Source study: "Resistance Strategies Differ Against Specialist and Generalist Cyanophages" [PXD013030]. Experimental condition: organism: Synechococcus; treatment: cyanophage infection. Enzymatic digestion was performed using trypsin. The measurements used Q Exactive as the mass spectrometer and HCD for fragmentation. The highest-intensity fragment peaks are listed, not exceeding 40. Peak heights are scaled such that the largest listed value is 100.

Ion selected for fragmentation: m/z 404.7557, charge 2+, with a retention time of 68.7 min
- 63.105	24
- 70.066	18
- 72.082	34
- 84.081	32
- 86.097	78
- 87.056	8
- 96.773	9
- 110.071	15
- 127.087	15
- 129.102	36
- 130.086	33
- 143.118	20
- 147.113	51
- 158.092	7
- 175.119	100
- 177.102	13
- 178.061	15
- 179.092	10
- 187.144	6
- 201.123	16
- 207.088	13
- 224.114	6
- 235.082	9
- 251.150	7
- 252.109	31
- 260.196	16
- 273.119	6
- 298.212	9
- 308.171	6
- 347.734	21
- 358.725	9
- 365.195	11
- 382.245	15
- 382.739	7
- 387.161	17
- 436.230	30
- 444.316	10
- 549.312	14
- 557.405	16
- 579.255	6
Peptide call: (cam)-GHLAILK (prob. 80%); alternatively GH(cam)LAILK (prob. 5%)
Too few site-determining ions to place the modification firmly.
Peaks accounted for (first sequence): Imm-K-NH3 (84.081) | Imm-L/I (86.097) | a1 (87.056) | Imm-H (110.071) | y1-H2O (129.102) | y1-NH3 (130.086) | y1 (147.113) | a2 (224.114) | internal-HL (251.150) | b2 (252.109) | y2 (260.196) | internal-LAI (298.212) | y6(2+) (347.734) | b3 (365.195) | b4 (436.230) | y4 (444.316) | b5 (549.312) | y5 (557.405)